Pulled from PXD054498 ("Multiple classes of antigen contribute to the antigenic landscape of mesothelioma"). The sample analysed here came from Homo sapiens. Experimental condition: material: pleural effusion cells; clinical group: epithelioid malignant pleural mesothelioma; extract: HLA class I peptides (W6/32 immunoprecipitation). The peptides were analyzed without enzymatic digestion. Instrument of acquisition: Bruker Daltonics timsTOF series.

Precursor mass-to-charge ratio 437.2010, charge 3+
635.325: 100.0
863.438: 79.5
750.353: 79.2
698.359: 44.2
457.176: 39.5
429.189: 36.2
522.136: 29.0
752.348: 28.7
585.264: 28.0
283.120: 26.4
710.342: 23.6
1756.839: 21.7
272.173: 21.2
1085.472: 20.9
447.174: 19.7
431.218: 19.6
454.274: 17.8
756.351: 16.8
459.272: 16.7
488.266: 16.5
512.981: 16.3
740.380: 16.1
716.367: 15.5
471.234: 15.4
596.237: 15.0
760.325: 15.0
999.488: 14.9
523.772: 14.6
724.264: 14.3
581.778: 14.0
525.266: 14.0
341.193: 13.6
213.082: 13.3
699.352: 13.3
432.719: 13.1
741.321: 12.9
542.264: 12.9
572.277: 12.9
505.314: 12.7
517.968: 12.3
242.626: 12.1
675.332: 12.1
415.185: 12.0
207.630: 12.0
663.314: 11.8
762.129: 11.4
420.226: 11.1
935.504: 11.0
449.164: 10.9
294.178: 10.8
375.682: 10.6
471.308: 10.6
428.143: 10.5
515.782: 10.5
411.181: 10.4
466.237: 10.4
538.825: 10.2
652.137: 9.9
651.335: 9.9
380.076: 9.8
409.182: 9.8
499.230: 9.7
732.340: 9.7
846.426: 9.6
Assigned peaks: 294.178 [y2] | 375.682 [y6++] | 431.218 [p-H2O+++] | 447.174 [b3] | 457.176 [int. DFGH] | 471.234 [y4-NH3] | 488.266 [y4] | 525.266 [y8++] | 635.325 [y5] | 732.340 [y6-H2O] | 750.353 [y6] | 846.426 [y7-NH3] | 863.438 [y7]
Proposed peptide: MEWLDFGHKF
Certainty: 0.99
Alternative assignments: none found
Modifications: none; Elemental formula: C63H84N14O15S; Mass error: -11.4 ppm; Share of listed intensity explained: 35%; Cleavages seen: 6 of 9; Precursor neutral mass: 1308.581 Da